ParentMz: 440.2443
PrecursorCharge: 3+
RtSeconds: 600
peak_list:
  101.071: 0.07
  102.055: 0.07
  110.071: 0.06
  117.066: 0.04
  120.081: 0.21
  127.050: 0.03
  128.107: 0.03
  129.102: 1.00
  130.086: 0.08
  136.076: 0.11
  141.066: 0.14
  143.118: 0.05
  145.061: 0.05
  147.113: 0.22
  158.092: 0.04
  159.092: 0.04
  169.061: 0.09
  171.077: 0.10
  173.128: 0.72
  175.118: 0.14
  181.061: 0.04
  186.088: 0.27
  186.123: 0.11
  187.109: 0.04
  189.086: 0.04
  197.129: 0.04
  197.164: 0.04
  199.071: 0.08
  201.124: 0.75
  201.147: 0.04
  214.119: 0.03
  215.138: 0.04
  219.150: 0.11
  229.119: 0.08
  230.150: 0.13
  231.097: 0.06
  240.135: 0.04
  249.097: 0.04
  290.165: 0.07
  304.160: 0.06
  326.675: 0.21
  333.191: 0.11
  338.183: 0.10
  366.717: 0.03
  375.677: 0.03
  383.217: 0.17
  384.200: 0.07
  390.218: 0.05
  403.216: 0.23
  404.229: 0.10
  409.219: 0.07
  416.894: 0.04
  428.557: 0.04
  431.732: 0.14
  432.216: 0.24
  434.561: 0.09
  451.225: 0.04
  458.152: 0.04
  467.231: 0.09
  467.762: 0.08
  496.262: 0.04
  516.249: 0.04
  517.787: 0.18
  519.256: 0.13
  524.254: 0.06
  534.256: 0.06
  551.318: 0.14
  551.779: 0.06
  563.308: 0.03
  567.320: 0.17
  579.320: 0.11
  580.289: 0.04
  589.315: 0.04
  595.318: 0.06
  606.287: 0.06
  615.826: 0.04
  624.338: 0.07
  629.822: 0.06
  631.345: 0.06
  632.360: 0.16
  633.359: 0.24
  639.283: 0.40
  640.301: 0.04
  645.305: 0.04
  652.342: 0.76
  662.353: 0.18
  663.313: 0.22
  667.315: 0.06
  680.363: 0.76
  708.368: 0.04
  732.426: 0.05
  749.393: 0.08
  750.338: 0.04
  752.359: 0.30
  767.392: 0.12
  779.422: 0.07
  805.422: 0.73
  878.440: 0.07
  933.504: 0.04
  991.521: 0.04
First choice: ANVTKPEFKER
How sure: confident, 99%
Alternatives: none
Chemical formula: C58H95N17O18
Calculated mass: 1317.7041 Da
Precursor error: +5.3 ppm
Explained intensity: 20%
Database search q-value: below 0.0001
Source protein: Aldehyde Dehydrogenase (Celly_1449, F0RIE5)
Location: 2-12
Protein's organism: Cellulophaga lytica
Observed mass: 1317.711 Da
Residues the ladder does not order: F8-K9
Ions assigned:
| m/z | ion |
|---|---|
| 102.055 | immonium E |
| 120.081 | immonium F |
| 158.092 | a2 |
| 169.061 | b2-NH3 |
| 175.118 | y1 |
| 186.088 | b2 |
| 290.165 | y4^2 |
| 304.160 | y2 |
| 403.216 | y6^2 |
| 434.561 | precursor-NH3^3 |
| 517.787 | y8^2 |
| 567.320 | y9^2 |
| 579.320 | y4 |
| 615.826 | y10-NH3^2 |
| 624.338 | y10^2 |
| 708.368 | y5 |
| 805.422 | y6 |
| 933.504 | y7 |
Probably mixed in: ESGSDAWK (2+, m/z 440.20): y1 147.113, y2 333.191, y3 404.229, y4 519.256, y5 606.287, y6 663.313, y7 750.338

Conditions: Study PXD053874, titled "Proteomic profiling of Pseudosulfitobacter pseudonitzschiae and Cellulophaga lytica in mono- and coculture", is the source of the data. Organisms in this study: Cellulophaga lytica and Pseudosulfitobacter pseudonitzschiae. Sample details: material: cells from agar colonies; medium: RMAR agar (1.2% agar). Proteolytic enzyme: trypsin. Spectra were acquired by HCD fragmentation; the instrument was Orbitrap Exploris 480.